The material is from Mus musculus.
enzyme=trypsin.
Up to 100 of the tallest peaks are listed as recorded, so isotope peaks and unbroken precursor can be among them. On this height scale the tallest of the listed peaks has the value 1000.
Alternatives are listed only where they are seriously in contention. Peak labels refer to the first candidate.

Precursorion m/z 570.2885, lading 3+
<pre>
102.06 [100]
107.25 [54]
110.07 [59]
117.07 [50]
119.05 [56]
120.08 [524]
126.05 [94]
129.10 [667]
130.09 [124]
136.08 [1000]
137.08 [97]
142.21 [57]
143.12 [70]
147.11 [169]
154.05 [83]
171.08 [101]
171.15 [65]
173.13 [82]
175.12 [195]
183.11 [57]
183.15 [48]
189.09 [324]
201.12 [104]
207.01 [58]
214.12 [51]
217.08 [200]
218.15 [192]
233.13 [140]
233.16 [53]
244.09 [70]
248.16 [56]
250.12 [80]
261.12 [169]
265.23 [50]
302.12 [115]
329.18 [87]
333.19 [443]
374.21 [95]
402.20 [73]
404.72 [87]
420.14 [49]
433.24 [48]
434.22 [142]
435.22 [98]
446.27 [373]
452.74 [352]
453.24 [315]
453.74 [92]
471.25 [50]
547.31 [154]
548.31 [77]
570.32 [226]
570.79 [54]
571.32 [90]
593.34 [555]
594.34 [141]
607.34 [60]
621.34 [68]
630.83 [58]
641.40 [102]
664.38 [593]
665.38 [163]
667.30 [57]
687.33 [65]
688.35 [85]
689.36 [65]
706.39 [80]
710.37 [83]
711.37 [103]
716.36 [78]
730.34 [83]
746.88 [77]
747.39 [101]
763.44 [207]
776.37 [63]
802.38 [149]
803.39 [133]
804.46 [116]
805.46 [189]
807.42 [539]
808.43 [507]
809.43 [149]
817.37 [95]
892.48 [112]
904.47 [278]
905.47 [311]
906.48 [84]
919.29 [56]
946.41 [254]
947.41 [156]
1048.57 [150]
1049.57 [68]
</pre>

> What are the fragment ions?
y1	175.12
y3	333.19
y4	446.27
y5	593.34
y6	664.38
y7	763.44
y8	892.48
y10	1048.57
y14 2+	746.88
b2	217.08
b8	817.37
b9	946.41
a2	189.09
E immonium	102.06
F immonium	120.08
y5 13C	594.34
y6 13C	665.38
y14 2+ 13C	747.39
b9 13C	947.41
y10 13C	1049.57

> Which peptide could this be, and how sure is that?
SENSDKGVEVAFLGTR 99%
Probable second peptide in the scan: VKVTVNYPPYISEAK (3+), giving y1 147.11, y2 218.15, y4 434.22, y5 547.31, b6 641.40, y6 710.37, b7 804.46, y7 807.42, y8 904.47